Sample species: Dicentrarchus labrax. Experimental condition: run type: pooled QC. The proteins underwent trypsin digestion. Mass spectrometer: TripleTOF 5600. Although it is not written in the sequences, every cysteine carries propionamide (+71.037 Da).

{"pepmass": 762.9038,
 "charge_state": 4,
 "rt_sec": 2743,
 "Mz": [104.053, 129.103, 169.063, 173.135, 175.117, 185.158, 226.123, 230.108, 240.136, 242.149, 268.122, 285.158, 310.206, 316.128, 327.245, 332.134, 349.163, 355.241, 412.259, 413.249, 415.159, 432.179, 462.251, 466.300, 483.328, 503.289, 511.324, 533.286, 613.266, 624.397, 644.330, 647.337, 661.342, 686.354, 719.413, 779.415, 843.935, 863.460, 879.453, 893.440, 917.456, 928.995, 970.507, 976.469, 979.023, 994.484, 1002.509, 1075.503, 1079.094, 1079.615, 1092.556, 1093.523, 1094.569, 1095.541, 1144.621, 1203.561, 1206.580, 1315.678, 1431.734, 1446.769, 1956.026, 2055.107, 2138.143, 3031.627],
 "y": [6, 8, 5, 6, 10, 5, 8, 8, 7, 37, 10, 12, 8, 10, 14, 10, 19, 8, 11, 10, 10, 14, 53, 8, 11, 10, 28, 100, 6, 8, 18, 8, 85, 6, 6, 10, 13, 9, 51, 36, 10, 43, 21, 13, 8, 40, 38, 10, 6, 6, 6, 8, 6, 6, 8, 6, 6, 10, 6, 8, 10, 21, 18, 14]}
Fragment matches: {"immonium M": 104.053, "y1": 175.117, "b3": 242.149, "y2-NH3": 332.134, "y2": 349.163, "b5": 412.259, "y3": 462.251, "a6": 483.328, "b6": 511.324, "y4": 533.286, "b7": 624.397, "y5-NH3": 644.330, "y5": 661.342, "b14 2+": 779.415, "y7": 893.440, "y8-H2O": 976.469, "y8": 994.484, "b18": 1956.026, "b19": 2055.107, "b20-H2O": 2138.143}
Candidate peptides:
- AGLLGVLEEM[Oxidation]RDEKLATLVTMTQALCR | 99%
Modifications: oxidation on M10
Elemental formula: C129H226N36O42S3
Precursor mass error: +1.4 ppm
Explained intensity: 53%
Bond coverage: 13 of 26
Observed mass: 3047.586 Da
Order not fixed by the main ion series: A1-L3, L4-G5, E8-K14, L15-L18, M21-T22